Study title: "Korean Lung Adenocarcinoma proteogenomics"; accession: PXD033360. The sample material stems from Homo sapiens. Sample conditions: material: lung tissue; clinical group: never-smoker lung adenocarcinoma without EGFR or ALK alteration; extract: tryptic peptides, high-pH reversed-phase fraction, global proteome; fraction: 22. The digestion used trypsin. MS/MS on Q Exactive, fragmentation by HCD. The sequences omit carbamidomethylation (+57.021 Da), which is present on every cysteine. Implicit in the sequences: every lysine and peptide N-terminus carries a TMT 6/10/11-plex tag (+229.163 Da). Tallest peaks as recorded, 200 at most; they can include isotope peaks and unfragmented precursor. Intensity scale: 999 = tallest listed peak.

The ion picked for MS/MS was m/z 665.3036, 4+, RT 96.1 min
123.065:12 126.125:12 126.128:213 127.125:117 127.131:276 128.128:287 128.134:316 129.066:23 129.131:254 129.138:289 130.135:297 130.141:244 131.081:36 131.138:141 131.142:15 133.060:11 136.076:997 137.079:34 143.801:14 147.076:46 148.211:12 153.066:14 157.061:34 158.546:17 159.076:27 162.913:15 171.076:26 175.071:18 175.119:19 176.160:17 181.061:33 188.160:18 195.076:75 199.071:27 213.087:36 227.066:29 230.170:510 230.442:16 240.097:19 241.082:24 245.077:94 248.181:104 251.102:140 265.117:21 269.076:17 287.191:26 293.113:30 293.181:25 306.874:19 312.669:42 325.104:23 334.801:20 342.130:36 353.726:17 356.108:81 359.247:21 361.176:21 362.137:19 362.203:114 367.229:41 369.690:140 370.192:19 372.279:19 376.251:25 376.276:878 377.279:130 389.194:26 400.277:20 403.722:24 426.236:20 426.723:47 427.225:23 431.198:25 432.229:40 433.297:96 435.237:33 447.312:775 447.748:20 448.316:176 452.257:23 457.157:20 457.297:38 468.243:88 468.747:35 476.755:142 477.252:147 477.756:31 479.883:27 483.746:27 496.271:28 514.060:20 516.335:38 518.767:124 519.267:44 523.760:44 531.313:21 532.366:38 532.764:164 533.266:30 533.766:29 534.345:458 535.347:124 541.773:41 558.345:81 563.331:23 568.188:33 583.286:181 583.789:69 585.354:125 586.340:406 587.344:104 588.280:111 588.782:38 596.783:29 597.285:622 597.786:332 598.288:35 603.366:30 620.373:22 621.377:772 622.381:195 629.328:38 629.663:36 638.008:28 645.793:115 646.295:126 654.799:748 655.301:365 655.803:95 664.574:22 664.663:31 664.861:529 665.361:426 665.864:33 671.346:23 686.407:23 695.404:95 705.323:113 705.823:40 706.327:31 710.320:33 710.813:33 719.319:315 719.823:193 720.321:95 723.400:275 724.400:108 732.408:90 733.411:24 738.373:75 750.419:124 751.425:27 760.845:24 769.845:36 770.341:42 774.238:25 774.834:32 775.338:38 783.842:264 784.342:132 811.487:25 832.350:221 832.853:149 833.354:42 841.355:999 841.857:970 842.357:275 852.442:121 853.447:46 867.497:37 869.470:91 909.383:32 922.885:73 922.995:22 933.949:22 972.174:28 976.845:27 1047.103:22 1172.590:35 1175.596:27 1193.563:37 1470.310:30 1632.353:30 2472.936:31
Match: GLGEHEM[Oxidation]EEDEEDYESSAK [fairly high, 90%]
Modified residues: oxidation on M7
Error: +6.0 ppm
Intensity explained: 44%
Backbone bonds with an ion: 11 of 18
From protein: Leucyl-cystinyl aminopeptidase (LNPEP, Q9UIQ6)
Residues: 57-75
Organism: Homo sapiens
Measured neutral mass: 2657.185 Da
Peaks accounted for: 126.125 reporter; 126.128 reporter; 127.125 reporter; 127.131 reporter; 128.128 reporter; 128.134 reporter; 129.131 reporter; 129.138 reporter; 130.135 reporter; 130.141 reporter; 131.138 reporter; 131.142 reporter; 136.076 imm(Y); 137.079 imm(Y) M+1; 230.170 whole tag; 287.191 b1+; 359.247 y1-NH3+; 362.203 b5++; 372.279 a2+; 376.276 y1+; 377.279 y1+ M+1; 400.277 b2+; 426.723 b6++; 427.225 b6++ M+1; 447.312 y2+; 448.316 y2+ M+1; 457.297 b3+; 516.335 y3-H2O+; 534.345 y3+; 535.347 y3+ M+1; 558.345 a4+; 586.340 b4+; 587.344 b4+ M+1; 603.366 y4-H2O+; 621.377 y4+; 622.381 y4+ M+1; 695.404 a5+; 723.400 b5+; 724.400 b5+ M+1; 732.408 y5-H2O+; 733.411 y5-H2O+ M+1; 750.419 y5+; 751.425 y5+ M+1; 852.442 b6+; 853.447 b6+ M+1; 1193.563 b9-CH4SO+